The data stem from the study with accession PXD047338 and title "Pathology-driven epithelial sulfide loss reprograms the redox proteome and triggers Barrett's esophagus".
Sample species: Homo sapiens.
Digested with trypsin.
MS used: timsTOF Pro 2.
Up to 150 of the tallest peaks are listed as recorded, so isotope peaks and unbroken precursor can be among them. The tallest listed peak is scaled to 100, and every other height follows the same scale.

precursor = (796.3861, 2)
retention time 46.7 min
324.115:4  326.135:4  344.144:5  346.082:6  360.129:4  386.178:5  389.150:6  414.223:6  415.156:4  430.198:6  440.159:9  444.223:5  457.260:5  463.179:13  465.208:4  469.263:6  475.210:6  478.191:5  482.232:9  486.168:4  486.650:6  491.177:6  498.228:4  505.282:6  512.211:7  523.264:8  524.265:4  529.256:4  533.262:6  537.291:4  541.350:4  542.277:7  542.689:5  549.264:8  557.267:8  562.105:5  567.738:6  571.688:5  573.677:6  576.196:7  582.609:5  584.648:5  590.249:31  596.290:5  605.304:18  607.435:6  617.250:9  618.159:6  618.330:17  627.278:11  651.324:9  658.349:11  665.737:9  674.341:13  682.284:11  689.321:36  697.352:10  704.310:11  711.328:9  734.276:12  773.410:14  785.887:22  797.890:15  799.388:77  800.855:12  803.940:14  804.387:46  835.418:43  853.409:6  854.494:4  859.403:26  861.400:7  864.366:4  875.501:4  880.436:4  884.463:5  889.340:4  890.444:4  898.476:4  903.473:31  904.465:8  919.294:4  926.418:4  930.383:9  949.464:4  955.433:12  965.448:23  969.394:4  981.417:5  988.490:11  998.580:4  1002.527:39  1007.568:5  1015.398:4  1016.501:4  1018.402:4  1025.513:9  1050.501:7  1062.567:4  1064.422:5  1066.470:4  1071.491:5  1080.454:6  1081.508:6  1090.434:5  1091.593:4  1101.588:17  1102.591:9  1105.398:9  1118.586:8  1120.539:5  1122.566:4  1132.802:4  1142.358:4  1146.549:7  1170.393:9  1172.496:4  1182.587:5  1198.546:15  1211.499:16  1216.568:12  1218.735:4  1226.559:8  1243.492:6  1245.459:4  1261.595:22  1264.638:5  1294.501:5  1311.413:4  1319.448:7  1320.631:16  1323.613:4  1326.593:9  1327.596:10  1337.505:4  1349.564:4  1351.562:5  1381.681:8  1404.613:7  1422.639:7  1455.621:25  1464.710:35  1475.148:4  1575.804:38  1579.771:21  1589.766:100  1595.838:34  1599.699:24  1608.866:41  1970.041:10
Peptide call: M[Oxidation]DDIVVVAQGSQASR (fairly high)
Molecular formula: C64H110N20O25S | Precursor mass error: -6.0 ppm | Share of listed intensity explained: 15% | Bonds covered: 5 of 14 | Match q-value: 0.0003 | Source protein: BLOC-1-related complex subunit 5 (BORCS5, Q969J3) | Protein positions: 31-45 | Precursor neutral mass: 1590.758 Da
Annotation:
* 444.223 = y4-NH3
* 491.177 = b4
* 590.249 = b5
* 605.304 = y6
* 689.321 = b6
* 804.387 = y8
* 903.473 = y9
* 1002.527 = y10
* 1101.588 = y11
* 1102.591 = y11 isotope